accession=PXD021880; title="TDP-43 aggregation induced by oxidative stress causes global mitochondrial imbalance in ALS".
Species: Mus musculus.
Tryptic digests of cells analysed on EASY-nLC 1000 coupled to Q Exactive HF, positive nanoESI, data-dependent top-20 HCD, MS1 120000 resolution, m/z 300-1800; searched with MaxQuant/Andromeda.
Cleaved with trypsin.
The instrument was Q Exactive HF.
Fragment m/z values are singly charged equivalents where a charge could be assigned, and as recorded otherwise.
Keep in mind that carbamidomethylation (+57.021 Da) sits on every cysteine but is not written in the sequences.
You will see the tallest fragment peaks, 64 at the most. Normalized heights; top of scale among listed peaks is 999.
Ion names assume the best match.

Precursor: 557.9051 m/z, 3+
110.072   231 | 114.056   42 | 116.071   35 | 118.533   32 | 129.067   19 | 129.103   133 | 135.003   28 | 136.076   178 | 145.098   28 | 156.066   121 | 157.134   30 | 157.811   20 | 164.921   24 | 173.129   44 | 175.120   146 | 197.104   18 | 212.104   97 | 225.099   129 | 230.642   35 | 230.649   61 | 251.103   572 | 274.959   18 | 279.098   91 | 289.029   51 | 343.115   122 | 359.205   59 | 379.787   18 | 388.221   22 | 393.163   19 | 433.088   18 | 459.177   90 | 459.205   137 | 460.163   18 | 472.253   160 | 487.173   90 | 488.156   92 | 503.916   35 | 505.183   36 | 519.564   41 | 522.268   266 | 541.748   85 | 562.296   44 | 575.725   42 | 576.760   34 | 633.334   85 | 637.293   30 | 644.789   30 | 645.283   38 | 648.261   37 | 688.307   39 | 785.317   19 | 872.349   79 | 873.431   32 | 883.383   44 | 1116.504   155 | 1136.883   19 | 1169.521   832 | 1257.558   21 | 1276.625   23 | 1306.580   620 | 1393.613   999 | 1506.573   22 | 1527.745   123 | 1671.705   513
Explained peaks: 175.120 -> y1; 359.205 -> y3; 522.268 -> y4; 637.293 -> y5; 541.748 -> y9++; 1169.521 -> y10; 1306.580 -> y11; 1393.613 -> y12; 519.564 -> y13+++; 279.098 -> b2; 575.725 -> b10++; 644.789 -> y11-H2O++; 645.283 -> y11-NH3++; 688.307 -> y12-H2O++; 251.103 -> a2; 1671.705 -> p; 197.104 -> int. SH-CO; 225.099 -> int. SH; 110.072 -> imm(H); 136.076 -> imm(Y)
Peptide matches:
  DYSHSSSRDDYPSR: 99%
Precursor mass error: +0.8 ppm
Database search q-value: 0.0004
Residues whose order the peaks leave open: S6-D9, P12-S13